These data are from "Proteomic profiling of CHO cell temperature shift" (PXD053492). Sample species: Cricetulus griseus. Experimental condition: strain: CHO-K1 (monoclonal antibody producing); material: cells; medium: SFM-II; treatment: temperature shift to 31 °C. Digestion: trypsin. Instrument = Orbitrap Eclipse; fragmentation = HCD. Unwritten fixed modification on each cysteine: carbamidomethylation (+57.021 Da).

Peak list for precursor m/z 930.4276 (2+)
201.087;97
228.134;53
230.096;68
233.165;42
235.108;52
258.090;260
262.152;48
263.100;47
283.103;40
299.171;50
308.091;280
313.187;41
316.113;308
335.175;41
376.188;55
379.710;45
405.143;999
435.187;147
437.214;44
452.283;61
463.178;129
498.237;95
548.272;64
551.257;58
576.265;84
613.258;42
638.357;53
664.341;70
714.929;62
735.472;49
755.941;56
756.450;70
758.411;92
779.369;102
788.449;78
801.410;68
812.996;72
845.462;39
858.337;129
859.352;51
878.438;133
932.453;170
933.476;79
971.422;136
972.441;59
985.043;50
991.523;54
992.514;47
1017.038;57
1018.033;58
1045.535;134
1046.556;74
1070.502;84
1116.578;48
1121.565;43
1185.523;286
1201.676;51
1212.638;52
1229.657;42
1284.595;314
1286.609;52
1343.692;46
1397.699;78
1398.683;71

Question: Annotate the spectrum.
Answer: 201.087 -> b2, 316.113 -> b3, 335.175 -> y3, 376.188 -> internal DFI, 435.187 -> a4, 463.178 -> b4, 498.237 -> y4, 548.272 -> a5, 576.265 -> b5, 613.258 -> y5, 858.337 -> y7, 971.422 -> y8, 1070.502 -> y9, 1116.578 -> b10, 1185.523 -> y10, 1284.595 -> y11, 1397.699 -> y12

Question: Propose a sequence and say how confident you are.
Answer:
1) AEDFIVDVINMDYGMK (high, 99%)

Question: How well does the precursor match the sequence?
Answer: m/z calculated: 930.4313. Resulting error: -4.0 ppm.

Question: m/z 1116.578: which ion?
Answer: It is b10 at m/z 1116.578: the first 10 residues (AEDFIVDVIN), charge 1+.

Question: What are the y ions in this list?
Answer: y3, y4, y5, y7, y8, y9, y10, y11 and y12.